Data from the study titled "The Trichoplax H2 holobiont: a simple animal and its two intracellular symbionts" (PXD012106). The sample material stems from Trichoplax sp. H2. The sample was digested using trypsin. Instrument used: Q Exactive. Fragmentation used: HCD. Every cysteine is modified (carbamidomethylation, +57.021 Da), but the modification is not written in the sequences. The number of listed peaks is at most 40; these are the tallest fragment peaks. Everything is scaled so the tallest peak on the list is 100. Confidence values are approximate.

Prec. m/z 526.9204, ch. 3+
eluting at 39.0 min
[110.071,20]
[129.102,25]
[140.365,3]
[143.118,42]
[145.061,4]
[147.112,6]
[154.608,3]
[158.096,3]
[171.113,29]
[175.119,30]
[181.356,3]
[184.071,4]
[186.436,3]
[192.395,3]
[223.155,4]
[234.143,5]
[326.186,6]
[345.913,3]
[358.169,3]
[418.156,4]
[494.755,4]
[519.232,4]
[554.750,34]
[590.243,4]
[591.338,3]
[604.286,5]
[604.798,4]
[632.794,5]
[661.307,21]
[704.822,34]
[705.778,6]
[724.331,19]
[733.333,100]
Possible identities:
1. IGSGGVASSSESNRDR (99%)
Mods: none; Molecular formula: C60H103N23O27; Monoisotopic mass: 1577.7394 Da; Bonds covered: 8 of 15; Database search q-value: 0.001; Protein match: Splicing factor 3A subunit 2 (TRIADDRAFT_63497, B3RL45); Position in protein: 11-26; Neutral mass: 1577.739 Da
Annotated peaks: 175.119 -> y1 +R; 519.232 -> y9^2+; 554.750 -> y10^2+ +A; 604.286 -> y11^2+ +V; 632.794 -> y12^2+ +G; 661.307 -> y13^2+ +G; 704.822 -> y14^2+ +S; 733.333 -> y15^2+ +G; 171.113 -> b2 +IG; 724.331 -> y15-H2O^2+; 143.118 -> a2; 145.061 -> int(GS); 418.156 -> int(SESN)